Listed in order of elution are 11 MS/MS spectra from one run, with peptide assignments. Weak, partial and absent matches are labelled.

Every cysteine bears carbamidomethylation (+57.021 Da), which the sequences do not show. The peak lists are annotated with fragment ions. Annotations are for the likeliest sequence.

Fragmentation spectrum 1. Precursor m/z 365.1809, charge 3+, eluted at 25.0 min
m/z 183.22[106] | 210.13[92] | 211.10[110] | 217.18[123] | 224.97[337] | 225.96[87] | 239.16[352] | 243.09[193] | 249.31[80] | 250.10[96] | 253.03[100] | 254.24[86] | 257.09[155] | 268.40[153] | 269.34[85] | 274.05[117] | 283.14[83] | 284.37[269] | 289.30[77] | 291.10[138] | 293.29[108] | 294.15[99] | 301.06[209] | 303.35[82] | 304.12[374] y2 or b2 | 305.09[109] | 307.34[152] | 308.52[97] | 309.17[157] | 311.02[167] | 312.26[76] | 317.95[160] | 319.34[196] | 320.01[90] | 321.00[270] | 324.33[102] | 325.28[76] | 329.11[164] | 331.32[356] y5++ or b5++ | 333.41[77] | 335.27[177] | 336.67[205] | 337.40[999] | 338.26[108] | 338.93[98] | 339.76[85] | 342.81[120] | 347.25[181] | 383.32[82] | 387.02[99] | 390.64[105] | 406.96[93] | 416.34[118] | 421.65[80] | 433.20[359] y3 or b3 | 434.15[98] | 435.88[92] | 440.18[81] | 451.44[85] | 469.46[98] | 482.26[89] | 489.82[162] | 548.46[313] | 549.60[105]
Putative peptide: RFEDLEER
How sure: 0.90
Precursor error: +0.8 ppm | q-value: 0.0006

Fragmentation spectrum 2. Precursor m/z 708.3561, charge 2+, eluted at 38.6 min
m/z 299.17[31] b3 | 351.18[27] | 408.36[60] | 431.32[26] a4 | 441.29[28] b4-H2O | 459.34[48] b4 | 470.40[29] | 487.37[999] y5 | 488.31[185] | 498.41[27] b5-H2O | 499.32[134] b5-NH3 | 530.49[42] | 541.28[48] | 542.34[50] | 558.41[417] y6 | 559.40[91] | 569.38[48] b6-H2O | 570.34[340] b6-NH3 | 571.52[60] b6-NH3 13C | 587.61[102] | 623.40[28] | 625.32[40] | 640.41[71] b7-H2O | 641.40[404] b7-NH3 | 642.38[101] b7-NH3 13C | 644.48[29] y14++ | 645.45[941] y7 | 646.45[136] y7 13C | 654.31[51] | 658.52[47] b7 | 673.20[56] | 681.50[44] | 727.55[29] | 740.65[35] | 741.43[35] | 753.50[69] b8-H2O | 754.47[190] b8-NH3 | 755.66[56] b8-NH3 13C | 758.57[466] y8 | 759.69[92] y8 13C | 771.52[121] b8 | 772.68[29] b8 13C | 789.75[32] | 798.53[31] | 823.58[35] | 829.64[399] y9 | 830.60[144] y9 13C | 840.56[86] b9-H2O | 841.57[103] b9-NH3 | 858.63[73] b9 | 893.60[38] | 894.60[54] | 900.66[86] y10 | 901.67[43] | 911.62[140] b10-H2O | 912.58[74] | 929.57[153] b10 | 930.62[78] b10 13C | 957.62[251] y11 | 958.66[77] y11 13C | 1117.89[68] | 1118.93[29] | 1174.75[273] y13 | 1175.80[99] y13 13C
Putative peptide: QLGCGAALSAPGSAR
How sure: 0.99
Precursor error: -0.7 ppm | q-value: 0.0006

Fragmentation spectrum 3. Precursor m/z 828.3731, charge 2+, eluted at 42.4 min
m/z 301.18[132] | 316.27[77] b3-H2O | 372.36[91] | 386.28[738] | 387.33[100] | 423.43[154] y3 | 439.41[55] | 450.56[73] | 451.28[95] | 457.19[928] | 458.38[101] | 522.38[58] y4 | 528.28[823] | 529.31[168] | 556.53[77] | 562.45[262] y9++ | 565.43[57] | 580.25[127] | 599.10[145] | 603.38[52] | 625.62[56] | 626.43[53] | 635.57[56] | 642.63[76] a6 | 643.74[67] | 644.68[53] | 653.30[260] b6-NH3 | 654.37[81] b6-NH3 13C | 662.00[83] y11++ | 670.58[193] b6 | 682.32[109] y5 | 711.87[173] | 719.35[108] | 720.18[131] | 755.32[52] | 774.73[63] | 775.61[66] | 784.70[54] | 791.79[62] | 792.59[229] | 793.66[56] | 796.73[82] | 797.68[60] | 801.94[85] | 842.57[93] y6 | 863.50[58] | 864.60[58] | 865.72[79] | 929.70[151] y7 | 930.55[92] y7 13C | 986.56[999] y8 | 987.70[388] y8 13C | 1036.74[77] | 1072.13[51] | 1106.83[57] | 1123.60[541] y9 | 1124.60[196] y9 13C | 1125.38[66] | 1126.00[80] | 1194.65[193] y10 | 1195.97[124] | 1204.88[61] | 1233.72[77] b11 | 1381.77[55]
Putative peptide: FSVQAHGSCCVFTR
How sure: 0.99
Precursor error: -1.7 ppm | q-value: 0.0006

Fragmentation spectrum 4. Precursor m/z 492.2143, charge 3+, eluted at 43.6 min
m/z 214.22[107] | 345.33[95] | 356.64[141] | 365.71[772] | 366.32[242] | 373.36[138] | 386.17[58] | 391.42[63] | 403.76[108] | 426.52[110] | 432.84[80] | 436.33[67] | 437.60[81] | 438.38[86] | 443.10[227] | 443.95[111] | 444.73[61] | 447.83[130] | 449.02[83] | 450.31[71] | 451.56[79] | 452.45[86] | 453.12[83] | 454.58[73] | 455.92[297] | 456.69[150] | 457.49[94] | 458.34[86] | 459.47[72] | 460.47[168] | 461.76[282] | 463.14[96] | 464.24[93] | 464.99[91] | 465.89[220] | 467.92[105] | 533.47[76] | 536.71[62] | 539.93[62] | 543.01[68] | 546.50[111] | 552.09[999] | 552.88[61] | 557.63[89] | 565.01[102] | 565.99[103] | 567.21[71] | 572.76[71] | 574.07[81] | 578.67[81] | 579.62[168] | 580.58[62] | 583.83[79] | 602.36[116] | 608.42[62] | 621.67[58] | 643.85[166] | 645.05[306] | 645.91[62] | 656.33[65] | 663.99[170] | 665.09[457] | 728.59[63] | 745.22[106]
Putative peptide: no reliable match

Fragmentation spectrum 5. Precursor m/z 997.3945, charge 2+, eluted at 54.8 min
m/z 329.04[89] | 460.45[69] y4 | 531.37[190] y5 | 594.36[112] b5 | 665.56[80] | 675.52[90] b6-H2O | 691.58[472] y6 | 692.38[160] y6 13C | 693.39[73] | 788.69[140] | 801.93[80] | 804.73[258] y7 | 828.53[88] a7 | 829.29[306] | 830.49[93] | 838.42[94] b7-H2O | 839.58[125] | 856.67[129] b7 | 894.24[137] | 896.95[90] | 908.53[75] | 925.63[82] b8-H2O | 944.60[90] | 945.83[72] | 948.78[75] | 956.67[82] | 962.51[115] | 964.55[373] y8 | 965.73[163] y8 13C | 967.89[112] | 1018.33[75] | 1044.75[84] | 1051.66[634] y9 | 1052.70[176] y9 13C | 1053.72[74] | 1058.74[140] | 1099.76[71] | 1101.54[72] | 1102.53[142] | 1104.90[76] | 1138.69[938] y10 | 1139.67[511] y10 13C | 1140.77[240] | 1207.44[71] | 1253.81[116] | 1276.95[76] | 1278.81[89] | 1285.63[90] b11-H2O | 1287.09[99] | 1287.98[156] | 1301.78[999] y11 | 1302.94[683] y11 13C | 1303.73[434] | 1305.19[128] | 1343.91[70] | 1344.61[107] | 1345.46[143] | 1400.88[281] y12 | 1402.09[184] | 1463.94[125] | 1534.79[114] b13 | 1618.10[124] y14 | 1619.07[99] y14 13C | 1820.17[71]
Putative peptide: SCEGCVYSSCLCAGEVR
How sure: 0.99
Precursor error: -2.7 ppm | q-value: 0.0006

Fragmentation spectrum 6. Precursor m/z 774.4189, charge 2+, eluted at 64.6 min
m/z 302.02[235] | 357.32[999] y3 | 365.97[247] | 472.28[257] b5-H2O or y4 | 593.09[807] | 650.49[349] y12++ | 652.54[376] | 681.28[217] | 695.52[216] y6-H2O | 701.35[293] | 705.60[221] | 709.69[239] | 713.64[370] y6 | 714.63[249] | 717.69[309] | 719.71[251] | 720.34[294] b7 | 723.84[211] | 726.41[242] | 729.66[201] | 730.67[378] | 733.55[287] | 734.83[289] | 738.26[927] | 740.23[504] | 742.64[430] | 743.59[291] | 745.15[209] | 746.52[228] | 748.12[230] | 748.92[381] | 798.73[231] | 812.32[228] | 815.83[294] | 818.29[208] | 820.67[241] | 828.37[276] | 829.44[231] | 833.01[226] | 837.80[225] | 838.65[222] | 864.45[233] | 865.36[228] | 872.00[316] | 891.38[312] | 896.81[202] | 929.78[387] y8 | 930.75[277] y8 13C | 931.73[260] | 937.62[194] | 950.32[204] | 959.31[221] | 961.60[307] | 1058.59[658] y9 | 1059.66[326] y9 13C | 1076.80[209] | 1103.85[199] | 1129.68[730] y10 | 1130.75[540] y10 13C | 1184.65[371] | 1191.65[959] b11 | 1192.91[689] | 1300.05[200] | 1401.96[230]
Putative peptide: FTAVAETDLKDPLK
How sure: 0.99
Precursor error: -0.7 ppm | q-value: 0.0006

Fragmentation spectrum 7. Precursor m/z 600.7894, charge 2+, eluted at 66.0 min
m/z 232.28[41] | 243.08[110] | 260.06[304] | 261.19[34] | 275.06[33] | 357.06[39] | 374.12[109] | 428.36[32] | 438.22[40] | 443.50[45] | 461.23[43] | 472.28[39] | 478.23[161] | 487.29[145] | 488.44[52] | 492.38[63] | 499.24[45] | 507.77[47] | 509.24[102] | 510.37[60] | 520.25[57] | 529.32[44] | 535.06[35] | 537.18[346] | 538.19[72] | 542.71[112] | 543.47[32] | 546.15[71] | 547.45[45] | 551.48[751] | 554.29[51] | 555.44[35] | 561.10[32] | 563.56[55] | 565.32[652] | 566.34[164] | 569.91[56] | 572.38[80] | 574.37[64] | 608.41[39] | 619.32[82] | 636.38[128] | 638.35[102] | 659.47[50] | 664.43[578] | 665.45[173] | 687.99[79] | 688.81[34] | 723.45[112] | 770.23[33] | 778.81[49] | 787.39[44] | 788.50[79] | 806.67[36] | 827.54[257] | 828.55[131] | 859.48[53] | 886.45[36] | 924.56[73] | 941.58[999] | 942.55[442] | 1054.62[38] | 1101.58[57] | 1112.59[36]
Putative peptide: unassigned

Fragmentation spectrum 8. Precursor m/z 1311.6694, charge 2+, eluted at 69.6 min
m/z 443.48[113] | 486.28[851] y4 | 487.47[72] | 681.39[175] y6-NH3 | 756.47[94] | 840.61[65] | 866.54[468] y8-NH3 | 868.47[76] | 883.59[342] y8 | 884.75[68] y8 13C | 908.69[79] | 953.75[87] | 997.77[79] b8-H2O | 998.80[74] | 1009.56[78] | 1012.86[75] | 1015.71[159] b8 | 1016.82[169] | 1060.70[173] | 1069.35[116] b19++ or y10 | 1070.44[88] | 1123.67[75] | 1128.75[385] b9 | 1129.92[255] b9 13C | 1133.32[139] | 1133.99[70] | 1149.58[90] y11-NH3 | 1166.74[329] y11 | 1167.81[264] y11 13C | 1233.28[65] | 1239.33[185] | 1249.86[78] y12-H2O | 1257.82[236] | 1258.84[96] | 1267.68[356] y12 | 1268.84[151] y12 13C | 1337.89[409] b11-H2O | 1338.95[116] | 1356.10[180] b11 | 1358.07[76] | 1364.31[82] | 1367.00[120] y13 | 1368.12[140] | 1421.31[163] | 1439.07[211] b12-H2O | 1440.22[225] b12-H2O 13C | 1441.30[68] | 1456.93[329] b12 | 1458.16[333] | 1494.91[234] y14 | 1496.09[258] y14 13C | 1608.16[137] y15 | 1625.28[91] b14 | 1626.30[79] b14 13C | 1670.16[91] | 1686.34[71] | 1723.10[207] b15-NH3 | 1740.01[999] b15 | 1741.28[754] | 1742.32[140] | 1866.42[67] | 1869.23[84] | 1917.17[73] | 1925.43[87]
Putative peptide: NLIYITCHLKVTPADQGPDPQNK
How sure: 0.90
Precursor error: -1.1 ppm | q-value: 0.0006

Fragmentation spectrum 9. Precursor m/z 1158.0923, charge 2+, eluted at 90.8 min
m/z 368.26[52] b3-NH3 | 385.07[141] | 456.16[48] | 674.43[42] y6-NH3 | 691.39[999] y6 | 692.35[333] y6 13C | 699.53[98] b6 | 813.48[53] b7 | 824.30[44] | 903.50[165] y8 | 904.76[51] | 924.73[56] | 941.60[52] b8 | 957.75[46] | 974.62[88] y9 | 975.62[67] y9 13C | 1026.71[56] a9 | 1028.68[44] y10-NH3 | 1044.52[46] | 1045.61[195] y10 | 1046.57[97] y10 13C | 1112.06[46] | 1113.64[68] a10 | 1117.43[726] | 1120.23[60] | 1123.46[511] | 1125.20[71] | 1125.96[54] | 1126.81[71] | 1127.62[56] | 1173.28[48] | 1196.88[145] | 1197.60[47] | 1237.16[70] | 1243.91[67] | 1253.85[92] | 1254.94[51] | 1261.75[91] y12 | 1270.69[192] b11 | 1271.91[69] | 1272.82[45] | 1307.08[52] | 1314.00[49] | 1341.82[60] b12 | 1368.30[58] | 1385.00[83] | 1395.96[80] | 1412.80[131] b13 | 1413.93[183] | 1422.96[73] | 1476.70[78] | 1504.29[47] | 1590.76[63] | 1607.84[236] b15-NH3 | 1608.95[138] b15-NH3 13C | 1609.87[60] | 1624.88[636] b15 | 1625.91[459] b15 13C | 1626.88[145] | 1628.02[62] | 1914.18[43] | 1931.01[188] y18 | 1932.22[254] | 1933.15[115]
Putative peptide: RIDLSNNQISEAAPDAFQGLR
How sure: 0.90
Precursor error: +1.5 ppm | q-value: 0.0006

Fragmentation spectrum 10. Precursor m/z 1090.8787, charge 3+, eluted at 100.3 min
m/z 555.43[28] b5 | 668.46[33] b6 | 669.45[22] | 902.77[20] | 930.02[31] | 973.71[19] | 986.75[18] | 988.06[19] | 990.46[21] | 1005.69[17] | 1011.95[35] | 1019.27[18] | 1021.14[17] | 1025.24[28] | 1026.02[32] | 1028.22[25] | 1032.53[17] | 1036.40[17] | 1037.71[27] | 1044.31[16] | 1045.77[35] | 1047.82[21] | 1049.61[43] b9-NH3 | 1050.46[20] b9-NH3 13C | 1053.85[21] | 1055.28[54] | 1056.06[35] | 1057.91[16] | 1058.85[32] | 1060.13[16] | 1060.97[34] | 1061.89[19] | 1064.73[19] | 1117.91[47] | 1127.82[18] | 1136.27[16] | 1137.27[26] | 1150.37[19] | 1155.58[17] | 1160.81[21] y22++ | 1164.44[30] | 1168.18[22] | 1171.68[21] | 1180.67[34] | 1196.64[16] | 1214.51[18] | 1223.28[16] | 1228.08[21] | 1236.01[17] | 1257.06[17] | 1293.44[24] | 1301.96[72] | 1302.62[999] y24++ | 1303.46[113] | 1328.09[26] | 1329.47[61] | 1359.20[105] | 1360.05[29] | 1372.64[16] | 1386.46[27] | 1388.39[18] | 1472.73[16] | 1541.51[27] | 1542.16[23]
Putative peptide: VVQDLIPWDAGTDSGVTYESPNKPTVPQEK
How sure: 0.60

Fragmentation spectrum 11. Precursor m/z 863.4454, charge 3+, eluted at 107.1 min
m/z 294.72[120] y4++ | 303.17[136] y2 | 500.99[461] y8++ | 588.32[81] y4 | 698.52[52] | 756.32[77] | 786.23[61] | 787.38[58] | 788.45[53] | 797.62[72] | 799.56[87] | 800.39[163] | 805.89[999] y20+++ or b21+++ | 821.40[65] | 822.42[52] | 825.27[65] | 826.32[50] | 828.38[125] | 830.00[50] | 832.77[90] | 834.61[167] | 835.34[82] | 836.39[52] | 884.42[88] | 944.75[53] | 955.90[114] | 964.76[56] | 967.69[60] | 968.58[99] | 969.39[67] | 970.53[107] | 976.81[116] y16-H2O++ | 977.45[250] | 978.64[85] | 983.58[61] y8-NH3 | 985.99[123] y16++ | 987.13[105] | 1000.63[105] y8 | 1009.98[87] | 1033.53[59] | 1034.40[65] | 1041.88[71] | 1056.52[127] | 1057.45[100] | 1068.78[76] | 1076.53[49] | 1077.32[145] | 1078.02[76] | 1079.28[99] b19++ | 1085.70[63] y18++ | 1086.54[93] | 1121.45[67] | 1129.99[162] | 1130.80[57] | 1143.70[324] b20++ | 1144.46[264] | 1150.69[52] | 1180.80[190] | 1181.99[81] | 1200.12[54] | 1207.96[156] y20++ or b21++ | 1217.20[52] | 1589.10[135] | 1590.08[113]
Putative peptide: SSPFSIWVNGERIDALLDREQR
How sure: 0.90
Precursor error: +0.0 ppm | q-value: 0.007

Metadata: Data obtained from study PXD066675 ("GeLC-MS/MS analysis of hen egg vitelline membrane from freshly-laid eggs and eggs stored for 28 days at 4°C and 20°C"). Biological source: Gallus gallus. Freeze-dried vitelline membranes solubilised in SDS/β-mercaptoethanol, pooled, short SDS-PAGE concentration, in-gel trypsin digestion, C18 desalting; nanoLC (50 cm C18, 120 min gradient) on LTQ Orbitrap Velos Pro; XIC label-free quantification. The sample: strain: Lohmann Tradition laying hens; material: egg vitelline membrane; time: 28 days storage; treatment: storage at 4 °C. The digesting enzyme was trypsin. Spectra from LTQ Orbitrap Velos. Expect fragment mass errors of up to 0.5 m/z.